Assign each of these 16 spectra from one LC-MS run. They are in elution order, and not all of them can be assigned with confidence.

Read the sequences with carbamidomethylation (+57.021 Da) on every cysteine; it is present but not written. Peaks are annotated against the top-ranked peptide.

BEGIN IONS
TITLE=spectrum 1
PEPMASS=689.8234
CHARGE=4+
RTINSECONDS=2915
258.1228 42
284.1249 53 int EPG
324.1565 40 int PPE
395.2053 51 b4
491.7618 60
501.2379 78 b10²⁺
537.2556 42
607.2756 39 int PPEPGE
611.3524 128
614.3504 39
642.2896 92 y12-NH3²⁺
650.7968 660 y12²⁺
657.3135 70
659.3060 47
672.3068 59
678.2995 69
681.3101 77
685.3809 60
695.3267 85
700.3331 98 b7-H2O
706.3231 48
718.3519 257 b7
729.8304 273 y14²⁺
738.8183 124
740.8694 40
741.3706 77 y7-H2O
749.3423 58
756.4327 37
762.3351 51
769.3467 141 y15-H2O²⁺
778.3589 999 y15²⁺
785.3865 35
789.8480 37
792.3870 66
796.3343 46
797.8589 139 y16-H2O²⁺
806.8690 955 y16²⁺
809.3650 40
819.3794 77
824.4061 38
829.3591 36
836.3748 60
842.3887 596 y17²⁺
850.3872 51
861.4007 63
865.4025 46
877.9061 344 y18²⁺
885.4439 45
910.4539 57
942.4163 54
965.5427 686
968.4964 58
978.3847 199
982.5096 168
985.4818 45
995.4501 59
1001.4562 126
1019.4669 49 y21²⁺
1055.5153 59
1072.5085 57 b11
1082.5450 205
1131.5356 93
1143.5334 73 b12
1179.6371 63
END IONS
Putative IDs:
1. GVHTPPEPGEAAGPGTPGEEEGRGEGQR via the M+1 peak | 0.90
Formula: C113H175N37O44
Bonds covered: 8 of 27
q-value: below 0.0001

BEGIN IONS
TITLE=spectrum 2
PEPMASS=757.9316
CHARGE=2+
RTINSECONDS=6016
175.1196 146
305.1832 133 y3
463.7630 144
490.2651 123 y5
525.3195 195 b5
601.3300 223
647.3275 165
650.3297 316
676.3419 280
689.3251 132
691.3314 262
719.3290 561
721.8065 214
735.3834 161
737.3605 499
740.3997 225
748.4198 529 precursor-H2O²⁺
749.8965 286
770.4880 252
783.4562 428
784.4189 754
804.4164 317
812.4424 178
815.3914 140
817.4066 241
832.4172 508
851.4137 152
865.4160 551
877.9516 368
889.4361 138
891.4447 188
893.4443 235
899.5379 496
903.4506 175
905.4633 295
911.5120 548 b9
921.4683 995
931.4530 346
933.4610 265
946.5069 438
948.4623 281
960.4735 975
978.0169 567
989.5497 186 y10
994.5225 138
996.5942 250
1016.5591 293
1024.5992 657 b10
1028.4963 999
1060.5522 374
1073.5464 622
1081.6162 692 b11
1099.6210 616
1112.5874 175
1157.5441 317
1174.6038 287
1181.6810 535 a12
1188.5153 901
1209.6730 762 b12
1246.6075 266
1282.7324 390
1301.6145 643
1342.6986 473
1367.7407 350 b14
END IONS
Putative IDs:
1. SPALRPFAALGQTGK via the M+1 peak | 0.75
2. anything else | 0.25

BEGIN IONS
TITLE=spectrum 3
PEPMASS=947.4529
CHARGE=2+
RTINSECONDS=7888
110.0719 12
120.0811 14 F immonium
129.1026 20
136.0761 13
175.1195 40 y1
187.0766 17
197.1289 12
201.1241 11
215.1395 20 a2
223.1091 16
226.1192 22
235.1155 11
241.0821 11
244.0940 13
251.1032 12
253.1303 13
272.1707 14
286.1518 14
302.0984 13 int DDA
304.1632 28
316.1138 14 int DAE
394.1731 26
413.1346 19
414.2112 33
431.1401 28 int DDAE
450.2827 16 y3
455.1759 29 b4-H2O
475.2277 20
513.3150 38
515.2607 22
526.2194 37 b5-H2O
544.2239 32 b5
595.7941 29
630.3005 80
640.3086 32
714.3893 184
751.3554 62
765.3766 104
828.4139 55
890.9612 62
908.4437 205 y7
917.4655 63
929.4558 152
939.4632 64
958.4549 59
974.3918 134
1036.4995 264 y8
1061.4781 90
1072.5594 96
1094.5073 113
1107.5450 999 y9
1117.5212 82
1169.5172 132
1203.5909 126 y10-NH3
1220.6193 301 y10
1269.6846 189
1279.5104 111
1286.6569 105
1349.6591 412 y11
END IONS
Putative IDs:
1. ELDDAEIAQAEEEFKR via the M+1 peak | 0.90
Formula: C80H125N21O32
Bonds covered: 7 of 15
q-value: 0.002

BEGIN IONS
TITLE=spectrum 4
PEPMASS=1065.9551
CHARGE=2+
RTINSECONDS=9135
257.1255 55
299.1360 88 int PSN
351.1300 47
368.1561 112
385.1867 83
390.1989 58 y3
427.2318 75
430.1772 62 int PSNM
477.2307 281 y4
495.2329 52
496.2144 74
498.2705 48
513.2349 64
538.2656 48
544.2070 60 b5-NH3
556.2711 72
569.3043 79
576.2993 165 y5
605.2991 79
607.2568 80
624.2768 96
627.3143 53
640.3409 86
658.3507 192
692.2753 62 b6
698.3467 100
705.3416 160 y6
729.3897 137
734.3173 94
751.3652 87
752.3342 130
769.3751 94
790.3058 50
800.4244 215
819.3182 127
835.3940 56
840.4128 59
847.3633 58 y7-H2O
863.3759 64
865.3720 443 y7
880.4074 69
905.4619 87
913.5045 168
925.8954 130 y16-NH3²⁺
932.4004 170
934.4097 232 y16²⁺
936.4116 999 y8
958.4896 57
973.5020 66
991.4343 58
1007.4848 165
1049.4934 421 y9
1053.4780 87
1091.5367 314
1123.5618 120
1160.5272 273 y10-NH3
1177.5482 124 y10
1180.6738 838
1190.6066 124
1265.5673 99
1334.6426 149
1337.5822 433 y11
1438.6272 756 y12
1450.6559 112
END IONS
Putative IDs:
1. FDPSNMTCQIACEVSNEK via the M+1 peak | 0.99
Formula: C86H136N24O33S3
Bonds covered: 11 of 17
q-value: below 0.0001

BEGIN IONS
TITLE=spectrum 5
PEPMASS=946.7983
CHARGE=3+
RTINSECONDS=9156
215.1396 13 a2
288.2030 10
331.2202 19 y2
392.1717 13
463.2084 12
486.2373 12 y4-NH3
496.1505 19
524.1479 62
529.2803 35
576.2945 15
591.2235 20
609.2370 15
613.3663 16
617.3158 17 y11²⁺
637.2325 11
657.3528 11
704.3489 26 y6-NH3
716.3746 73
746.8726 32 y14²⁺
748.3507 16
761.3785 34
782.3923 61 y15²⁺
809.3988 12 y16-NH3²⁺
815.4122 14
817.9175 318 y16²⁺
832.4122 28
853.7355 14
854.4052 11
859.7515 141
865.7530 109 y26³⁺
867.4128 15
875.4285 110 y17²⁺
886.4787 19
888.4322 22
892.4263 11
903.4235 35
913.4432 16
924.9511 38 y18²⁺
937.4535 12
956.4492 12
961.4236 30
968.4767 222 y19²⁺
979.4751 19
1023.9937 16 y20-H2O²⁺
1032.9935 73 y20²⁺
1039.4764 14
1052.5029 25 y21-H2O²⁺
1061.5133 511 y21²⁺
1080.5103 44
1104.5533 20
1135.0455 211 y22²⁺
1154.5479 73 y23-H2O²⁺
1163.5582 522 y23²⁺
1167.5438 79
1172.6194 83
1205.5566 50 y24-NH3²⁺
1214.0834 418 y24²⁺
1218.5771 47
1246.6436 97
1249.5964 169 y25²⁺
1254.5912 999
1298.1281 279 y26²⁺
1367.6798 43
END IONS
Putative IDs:
1. ELPATGFGESVDAAGTTPQSSLFAGDRR via the M+1 peak | 0.99
Formula: C121H189N35O44
Bonds covered: 15 of 27
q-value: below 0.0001

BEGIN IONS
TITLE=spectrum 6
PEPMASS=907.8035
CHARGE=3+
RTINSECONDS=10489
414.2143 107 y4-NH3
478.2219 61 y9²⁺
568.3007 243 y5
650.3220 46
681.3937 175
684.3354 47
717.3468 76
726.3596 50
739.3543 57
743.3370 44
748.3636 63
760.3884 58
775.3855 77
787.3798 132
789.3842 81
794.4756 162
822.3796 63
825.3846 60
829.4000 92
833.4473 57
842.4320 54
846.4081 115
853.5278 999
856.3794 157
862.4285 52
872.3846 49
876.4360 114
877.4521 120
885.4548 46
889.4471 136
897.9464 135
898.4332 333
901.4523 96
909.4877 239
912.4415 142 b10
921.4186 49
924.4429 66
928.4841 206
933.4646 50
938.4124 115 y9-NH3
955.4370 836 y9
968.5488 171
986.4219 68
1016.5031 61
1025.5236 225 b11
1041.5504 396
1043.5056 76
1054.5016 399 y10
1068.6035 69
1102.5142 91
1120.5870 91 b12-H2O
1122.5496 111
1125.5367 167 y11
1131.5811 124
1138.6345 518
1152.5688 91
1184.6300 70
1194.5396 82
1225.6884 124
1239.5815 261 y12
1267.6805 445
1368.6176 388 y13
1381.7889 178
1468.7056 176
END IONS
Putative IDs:
1. DLGTAPGKDGILLVENAVGSQDHQAGR via the M+3 peak | 0.90
Formula: C114H188N36O41
Bonds covered: 8 of 26
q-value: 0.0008

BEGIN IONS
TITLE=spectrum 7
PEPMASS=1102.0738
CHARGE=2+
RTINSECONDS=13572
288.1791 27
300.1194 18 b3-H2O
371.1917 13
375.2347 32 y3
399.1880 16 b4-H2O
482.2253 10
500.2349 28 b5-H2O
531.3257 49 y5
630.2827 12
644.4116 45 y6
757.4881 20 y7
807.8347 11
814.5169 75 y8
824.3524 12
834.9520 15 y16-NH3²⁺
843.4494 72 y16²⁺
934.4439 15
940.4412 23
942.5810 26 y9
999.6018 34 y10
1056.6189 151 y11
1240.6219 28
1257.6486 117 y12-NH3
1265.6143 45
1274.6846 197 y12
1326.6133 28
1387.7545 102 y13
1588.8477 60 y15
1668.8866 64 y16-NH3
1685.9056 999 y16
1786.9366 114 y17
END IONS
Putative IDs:
1. ETSVTPSNLW(diox)GGQGLLGVSIR | 0.90
Formula: C95H155N27O33
Precursor error: +2.3 ppm
Bonds covered: 13 of 20
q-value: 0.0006

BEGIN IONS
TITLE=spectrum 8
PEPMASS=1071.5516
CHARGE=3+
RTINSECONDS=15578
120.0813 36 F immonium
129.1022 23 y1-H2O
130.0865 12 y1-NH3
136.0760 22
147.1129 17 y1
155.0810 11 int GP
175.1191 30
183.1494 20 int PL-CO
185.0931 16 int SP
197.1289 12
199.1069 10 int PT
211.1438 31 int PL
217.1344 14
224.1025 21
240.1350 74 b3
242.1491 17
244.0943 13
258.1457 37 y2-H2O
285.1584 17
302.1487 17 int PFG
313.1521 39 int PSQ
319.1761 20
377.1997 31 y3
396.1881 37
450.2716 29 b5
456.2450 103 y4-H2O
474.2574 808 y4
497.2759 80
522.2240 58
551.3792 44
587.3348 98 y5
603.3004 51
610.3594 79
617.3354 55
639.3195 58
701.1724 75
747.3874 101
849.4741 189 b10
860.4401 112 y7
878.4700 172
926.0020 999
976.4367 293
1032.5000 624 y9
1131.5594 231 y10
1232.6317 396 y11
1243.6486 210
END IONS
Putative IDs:
1. AAPLPAASGLLTSPFGASGPSQTVGDLCIPTEK via the M+2 peak | 0.85
2. AAPLPAASGLLTSPFGASGPSQ(deam)TVGDLCIPTEK via the M+1 peak | 0.05
Deamidation and a 13C precursor both add about 1 Da.
Formula: C141H228N36O47S
Bonds covered: 11 of 32
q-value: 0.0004

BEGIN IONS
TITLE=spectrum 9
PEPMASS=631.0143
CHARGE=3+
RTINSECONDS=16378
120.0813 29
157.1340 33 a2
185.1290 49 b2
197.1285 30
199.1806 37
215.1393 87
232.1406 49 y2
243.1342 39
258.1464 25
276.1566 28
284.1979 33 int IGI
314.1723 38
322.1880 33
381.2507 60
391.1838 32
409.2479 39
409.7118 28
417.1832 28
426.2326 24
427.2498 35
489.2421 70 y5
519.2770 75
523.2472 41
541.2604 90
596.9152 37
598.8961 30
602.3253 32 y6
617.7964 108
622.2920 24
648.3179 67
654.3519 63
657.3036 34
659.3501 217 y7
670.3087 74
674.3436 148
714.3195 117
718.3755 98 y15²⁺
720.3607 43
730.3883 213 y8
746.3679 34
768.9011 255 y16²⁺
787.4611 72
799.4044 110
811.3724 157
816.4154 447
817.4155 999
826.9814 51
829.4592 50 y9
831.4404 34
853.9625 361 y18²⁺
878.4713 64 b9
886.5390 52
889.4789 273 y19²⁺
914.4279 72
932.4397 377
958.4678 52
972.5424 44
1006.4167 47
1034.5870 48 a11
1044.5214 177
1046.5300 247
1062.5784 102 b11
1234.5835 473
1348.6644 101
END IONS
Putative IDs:
1. IAAVTETIGIAVAGLAADGR and a sodium ion in place of a proton (+21.982 Da), position not fixed by the fragments | 0.90

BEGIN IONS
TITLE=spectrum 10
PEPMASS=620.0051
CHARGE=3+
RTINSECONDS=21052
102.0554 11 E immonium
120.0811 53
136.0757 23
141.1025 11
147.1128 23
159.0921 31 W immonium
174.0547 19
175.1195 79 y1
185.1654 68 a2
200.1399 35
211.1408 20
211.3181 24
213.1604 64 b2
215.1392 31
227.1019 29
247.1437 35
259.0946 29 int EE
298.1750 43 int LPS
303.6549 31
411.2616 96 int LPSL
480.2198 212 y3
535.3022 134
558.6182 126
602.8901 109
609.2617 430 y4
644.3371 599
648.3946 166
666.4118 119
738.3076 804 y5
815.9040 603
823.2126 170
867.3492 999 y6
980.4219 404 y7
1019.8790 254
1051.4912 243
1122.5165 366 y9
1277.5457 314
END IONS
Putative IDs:
1. LVLPSLLAALEEESW(diox)R | 0.90
Formula: C84H136N20O27
Precursor error: +2.7 ppm
Bonds covered: 8 of 15
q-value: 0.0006

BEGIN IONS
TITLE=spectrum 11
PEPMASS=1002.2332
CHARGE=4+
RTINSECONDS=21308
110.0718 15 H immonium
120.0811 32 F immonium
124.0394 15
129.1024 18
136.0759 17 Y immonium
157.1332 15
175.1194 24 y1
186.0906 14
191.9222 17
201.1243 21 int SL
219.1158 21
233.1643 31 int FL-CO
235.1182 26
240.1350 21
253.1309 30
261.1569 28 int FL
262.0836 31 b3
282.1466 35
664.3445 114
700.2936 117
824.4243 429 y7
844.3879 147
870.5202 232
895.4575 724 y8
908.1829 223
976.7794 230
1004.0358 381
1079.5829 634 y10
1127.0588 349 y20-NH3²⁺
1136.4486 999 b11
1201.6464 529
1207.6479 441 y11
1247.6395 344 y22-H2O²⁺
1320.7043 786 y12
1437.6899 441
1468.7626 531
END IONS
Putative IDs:
1. GM(ox)GASSEKDEQPTTGEIQSSLYSHFLQALASQISFSR via the M+2 peak | 0.55
2. anything else | 0.45

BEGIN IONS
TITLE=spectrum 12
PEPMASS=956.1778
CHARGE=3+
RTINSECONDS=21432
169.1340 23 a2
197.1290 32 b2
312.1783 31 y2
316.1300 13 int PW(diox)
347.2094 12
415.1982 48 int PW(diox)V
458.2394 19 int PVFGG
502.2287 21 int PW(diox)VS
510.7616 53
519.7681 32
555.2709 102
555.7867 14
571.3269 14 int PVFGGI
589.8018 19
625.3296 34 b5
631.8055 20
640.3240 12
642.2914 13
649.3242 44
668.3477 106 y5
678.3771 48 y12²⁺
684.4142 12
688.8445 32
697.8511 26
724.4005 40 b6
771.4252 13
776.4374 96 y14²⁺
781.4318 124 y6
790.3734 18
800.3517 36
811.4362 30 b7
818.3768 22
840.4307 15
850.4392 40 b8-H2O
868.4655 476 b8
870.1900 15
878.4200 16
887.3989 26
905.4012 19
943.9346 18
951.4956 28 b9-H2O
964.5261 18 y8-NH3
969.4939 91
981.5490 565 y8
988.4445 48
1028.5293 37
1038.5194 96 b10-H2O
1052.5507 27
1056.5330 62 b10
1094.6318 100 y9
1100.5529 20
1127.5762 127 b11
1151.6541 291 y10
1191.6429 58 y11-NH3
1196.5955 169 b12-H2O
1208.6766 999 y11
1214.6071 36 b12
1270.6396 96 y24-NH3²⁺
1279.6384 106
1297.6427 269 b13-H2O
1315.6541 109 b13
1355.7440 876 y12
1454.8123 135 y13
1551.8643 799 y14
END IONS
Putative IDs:
1. VPIPW(diox)VSGTSASTPVFGGILSLINEHR | 0.85
2. anything else | 0.15
Formula: C130H204N34O39
Precursor error: +3.2 ppm
Bonds covered: 18 of 26
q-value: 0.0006

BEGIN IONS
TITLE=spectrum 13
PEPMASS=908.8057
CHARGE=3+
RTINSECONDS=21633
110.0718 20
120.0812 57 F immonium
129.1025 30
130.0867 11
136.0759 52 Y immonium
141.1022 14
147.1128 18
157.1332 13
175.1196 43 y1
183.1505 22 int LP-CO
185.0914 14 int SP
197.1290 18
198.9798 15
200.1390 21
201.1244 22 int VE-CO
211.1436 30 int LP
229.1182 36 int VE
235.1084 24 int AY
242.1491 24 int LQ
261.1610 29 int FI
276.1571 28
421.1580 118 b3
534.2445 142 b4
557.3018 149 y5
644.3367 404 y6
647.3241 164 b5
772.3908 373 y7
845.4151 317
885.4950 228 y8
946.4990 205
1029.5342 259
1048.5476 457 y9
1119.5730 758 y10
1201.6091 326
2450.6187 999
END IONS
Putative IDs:
1. CLM(ox)LLPEKVEDFIAYLQSPEVGR via the M+1 peak | 0.90
Formula: C122H195N29O37S2
Bonds covered: 10 of 22
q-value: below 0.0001

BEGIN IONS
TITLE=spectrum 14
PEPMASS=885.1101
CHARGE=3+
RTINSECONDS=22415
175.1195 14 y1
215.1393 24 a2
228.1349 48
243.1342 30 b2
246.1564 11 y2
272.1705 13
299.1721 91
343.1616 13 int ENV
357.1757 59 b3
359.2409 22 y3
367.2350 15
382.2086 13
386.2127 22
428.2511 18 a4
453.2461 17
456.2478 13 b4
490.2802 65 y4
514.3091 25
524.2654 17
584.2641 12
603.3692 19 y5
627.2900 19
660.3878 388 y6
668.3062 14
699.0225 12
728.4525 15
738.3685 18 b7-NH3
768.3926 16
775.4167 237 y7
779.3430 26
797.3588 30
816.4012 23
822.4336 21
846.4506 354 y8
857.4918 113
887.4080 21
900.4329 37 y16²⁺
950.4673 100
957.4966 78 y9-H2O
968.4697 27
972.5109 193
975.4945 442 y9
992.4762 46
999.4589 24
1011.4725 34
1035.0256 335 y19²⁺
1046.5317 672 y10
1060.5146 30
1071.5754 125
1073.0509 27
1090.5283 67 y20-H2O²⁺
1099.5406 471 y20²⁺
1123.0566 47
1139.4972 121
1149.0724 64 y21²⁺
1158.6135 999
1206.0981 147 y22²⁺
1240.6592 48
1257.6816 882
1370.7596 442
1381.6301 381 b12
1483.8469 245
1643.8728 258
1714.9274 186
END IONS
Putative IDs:
1. IENVEGLVNFDEILAEADGIMIAR with a sodium ion in place of a proton (+21.982 Da) (unlocalised) | 0.90

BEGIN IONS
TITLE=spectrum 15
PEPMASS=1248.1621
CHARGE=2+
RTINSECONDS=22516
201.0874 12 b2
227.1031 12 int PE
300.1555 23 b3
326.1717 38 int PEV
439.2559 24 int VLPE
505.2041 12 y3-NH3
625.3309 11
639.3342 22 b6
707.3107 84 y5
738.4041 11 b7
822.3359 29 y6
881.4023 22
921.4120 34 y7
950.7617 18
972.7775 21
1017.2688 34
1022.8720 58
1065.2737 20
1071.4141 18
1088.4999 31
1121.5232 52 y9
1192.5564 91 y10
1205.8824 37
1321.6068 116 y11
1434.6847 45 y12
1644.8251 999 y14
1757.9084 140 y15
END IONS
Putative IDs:
1. EAVLPEVLPLIEASLVDANW(diox)ER | 0.85
2. anything else | 0.15
Formula: C112H179N27O37
Precursor error: +5.7 ppm
Bonds covered: 12 of 21
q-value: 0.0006

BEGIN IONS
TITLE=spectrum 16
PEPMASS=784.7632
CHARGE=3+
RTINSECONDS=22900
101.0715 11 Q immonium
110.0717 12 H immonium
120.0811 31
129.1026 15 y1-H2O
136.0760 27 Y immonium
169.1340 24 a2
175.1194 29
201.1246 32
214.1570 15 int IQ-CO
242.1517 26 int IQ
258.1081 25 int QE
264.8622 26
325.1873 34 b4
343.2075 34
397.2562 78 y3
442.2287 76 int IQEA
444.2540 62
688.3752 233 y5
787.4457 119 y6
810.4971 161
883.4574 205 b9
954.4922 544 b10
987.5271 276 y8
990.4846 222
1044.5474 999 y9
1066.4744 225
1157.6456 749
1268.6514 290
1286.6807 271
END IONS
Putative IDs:
1. PVGASTIQEAIQIGAEVYQHLK | 0.90
Formula: C105H170N28O33
Precursor error: +8.2 ppm
Bonds covered: 8 of 21
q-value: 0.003

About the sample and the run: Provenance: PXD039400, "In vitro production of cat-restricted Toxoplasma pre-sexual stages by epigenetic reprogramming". Species listed for the study: Homo sapiens and Toxoplasma gondii RH. Sample details: strain: RH AP2XII-1 mAID / AP2XI-2 mAID; material: infected human foreskin fibroblast cells; genotype: AP2XII-1 and AP2XI-2 conditional double knockdown (auxin-inducible degron); treatment: indole-3-acetic acid (AP2 depletion); time: 48 h; medium: DMEM with 10% fetal bovine serum. The protease here was trypsin. Instrument used: Q Exactive HF.